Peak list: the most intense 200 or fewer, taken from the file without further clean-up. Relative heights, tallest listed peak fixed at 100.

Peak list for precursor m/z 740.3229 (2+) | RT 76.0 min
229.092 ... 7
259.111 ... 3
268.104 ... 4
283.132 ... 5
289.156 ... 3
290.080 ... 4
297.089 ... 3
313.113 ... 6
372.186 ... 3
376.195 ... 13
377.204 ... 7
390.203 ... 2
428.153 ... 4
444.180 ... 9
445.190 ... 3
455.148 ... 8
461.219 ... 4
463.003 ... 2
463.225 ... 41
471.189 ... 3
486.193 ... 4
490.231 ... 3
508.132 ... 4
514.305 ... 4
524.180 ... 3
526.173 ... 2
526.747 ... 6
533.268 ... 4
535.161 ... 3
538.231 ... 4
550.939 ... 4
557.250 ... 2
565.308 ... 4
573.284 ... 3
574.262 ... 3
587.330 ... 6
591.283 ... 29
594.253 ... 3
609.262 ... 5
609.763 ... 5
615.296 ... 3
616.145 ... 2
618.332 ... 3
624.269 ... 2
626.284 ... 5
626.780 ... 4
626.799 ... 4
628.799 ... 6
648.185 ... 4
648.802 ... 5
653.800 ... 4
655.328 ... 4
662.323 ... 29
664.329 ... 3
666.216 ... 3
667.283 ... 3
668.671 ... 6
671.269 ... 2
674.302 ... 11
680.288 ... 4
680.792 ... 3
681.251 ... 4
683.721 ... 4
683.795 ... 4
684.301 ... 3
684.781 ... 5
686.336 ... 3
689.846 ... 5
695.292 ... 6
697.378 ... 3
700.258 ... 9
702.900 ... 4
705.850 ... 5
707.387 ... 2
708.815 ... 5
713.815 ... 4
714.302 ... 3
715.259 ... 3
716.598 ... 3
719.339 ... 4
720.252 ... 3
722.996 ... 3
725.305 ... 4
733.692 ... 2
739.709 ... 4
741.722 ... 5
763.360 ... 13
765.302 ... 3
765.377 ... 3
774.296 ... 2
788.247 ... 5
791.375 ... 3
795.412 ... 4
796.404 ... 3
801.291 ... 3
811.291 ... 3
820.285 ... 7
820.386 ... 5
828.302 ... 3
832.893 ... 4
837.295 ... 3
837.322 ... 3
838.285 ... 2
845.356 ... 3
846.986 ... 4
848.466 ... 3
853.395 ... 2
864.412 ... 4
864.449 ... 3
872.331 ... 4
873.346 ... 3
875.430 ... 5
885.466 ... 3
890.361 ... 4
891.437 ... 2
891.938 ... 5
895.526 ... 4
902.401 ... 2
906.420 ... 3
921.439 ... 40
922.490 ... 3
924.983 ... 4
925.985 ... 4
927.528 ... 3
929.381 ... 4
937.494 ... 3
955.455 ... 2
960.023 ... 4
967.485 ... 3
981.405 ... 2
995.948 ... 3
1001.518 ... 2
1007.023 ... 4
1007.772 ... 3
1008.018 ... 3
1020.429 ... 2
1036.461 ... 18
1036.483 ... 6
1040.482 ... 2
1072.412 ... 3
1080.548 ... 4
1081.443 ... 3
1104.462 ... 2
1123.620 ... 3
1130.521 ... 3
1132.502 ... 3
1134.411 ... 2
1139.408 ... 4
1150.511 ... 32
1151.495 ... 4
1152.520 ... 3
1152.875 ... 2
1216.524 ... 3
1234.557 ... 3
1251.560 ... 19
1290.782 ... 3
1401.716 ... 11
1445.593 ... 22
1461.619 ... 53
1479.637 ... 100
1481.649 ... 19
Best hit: NNTNDGTTAQSSGGR
Assignment confidence: 99%
Lower-ranked matches: none in contention
Modifications: none; Formula: C54H90N22O27; Calculated mass: 1478.6346 Da; Precursor mass error: -2.2 ppm; Share of listed intensity explained: 42%; Bonds covered: 11 of 14; From protein: SusC-like TonB-dependent receptor (Fjoh_0403, A5FMY7); Location: 192-206; Neutral mass: 1478.631 Da; Order not fixed by the main ion series: G13-R15
Fragment assignments:
ion	m/z
b2	229.09
y3	289.16
b3-NH3	313.11
y4	376.20
b4	444.18
y10++	461.22
y5	463.23
y6-H2O	573.28
y6-NH3	574.26
y6	591.28
y13++	626.28
y7	662.32
y14-H2O++	674.30
b7-NH3	700.26
y8	763.36
b8-NH3	801.29
y9	864.41
b9-NH3	872.33
y10	921.44
y11	1036.46
b11	1104.46
y12-H2O	1132.50
y12	1150.51
y13	1251.56
parent	1479.64

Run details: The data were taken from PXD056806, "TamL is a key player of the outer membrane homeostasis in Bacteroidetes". Sample organism: Flavobacterium johnsoniae. Protease: trypsin. The instrument used was timsTOF Pro.